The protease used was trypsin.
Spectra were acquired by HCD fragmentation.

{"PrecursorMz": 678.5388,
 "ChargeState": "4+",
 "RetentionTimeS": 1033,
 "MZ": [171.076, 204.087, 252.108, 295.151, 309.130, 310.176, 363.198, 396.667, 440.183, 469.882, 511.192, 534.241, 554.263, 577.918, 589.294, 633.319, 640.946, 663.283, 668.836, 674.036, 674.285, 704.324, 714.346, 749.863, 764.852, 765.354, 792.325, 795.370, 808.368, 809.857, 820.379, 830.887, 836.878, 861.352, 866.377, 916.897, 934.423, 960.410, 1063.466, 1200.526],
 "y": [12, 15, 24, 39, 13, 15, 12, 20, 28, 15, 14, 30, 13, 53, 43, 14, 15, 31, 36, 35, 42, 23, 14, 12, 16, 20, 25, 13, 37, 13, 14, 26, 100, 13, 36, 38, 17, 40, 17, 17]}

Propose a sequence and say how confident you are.
NHGPQEESC(cam)GSSQLHENSGSPETSR
ID confidence: secure

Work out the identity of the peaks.
363.198  y3
589.294  y5
295.151  y5++
820.379  y8
934.423  y9
1063.466  y10
1200.526  y11
764.852  y14++
808.368  y15++
836.878  y16++
916.897  y17++
960.410  y18++
252.108  b2
309.130  b3
534.241  b5
663.283  b6
792.325  b7
396.667  b7++
440.183  b8++
861.352  b8-H2O
511.192  b9-H2O++
674.036  parent-H2O++++
674.285  parent-NH3++++
765.354  y14++ M+1

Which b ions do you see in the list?
b2, b3, b5, b6, b7 and b8.